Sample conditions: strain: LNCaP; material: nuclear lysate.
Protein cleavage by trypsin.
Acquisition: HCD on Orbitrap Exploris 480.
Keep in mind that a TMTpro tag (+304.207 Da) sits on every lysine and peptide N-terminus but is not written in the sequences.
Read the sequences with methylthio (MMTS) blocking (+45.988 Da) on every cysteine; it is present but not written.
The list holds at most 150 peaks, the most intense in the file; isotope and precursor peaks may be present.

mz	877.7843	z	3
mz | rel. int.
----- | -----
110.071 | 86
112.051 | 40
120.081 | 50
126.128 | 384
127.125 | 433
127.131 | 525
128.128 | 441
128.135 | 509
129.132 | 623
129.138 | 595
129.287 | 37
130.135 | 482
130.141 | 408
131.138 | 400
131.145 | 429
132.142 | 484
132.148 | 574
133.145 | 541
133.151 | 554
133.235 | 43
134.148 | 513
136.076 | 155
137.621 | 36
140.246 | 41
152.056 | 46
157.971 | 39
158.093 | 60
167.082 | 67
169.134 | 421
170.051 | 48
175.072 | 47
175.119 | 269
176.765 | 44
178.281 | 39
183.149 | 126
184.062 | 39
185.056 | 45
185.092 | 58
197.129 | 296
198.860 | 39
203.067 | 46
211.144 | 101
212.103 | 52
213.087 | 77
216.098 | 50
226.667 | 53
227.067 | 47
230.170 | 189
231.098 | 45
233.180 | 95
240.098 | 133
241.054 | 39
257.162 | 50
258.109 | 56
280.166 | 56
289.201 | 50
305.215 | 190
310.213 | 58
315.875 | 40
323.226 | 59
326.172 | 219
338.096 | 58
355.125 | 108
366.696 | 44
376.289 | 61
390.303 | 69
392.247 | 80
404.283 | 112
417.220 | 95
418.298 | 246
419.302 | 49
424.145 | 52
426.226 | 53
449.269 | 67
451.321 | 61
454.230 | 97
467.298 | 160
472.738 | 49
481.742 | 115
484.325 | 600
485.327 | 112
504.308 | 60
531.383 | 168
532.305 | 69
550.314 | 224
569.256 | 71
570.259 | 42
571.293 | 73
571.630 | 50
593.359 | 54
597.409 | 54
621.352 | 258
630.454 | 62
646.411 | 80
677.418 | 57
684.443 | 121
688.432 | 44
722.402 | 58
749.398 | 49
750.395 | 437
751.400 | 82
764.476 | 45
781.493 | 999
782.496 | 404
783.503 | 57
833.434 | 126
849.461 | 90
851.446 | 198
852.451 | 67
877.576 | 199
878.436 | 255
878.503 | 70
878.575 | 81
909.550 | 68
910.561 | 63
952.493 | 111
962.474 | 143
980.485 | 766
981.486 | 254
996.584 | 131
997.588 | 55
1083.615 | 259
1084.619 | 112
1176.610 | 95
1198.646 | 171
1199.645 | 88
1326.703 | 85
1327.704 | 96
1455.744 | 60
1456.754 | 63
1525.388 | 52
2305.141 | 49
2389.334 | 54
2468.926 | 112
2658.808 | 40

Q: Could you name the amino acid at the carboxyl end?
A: R, arginine.

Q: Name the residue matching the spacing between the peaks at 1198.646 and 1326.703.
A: The interval measures 128.057 and matches glutamine (Q), residue mass 128.059.

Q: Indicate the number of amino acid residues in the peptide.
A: 22 residues long.

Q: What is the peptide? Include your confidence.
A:
1. SGTAETEPVEQDSSQPSLPLVR | 99%

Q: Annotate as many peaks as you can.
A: 126.13 [reporter] | 127.13 [reporter] | 127.13 [reporter] | 128.13 [reporter] | 128.14 [reporter] | 129.13 [reporter] | 129.14 [reporter] | 130.14 [reporter] | 130.14 [reporter] | 131.14 [reporter] | 131.15 [reporter] | 132.14 [reporter] | 132.15 [reporter] | 133.15 [reporter] | 133.15 [reporter] | 134.15 [reporter] | 158.09 [y1-NH3] | 167.08 [PS-H2O internal] | 169.13 [PV-CO internal] | 175.07 [SS internal] | 175.12 [y1] | 183.15 [LP-CO internal] | 185.06 [DS-H2O internal] | 185.09 [PS internal] | 197.13 [PV internal] | 203.07 [DS internal] | 211.14 [LP internal] | 213.09 [ET-H2O internal] | 216.10 [SQ internal] | 231.10 [ET internal] | 240.10 [EQ-H2O internal] | 257.16 [y2-NH3] | 258.11 [EQ internal] | 305.22 [whole tag] | 310.21 [PLV internal] | 326.17 [EPV internal] | 392.25 [b1] | 449.27 [b2] | 454.23 [PVEQ internal] | 467.30 [y4-NH3] | 484.33 [y4] | 485.33 [y4 13C] | 532.31 [b3-H2O] | 550.31 [b3] | 569.26 [PVEQD internal] | 570.26 [PVEQD internal 13C] | 593.36 [a4] | 597.41 [y5] | 621.35 [b4] | 684.44 [y6] | 722.40 [a5] | 750.40 [b5] | 751.40 [b5 13C] | 781.49 [y7] | 782.50 [y7 13C] | 783.50 [y7 13C2] | 833.43 [b6-H2O] | 851.45 [b6] | 852.45 [b6 13C] | 909.55 [y8] | 910.56 [y8 13C] | 952.49 [a7] | 962.47 [b7-H2O] | 980.49 [b7] | 981.49 [b7 13C] | 996.58 [y9] | 997.59 [y9 13C] | 1083.62 [y10] | 1084.62 [y10 13C] | 1176.61 [b9] | 1198.65 [y11] | 1199.65 [y11 13C] | 1326.70 [y12] | 1327.70 [y12 13C] | 1455.74 [y13] | 1456.75 [y13 13C]